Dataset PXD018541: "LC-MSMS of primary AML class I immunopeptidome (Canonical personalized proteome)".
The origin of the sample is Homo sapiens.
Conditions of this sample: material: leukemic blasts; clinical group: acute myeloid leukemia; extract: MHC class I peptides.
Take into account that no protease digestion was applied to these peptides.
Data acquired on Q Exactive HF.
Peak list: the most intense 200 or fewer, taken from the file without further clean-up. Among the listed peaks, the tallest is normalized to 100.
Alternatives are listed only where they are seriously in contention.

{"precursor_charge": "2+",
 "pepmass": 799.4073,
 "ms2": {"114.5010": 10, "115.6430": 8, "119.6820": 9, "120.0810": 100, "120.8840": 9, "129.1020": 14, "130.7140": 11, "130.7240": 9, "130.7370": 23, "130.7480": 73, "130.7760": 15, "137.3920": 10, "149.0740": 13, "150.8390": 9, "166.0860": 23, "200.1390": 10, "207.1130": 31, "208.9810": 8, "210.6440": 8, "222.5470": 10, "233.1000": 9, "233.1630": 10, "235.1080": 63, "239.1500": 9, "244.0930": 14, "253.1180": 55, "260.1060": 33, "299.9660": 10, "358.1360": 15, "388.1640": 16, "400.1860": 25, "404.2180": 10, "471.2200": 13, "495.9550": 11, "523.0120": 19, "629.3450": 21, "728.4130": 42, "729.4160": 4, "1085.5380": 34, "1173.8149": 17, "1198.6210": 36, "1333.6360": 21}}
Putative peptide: MQQKLVDQNIFSF
Chance of being right: 0.99
Also possible: none found
Modified residues: none | Theoretical neutral mass: 1596.7970 Da | Mass error: +1.9 ppm | Matched intensity: 55%
Matched peaks: 120.0810 = Imm-F | 235.1080 = y2-H2O | 253.1180 = y2 | 728.4130 = b6 | 1198.6210 = b10 | 1085.5380 = b9 | 260.1060 = b2 | 400.1860 = y3 | 166.0860 = y1 | 629.3450 = b5 | 388.1640 = b3 | 358.1360 = int. DQN | 244.0930 = int. DQ | 471.2200 = int. DQNI | 729.4160 = b6 13C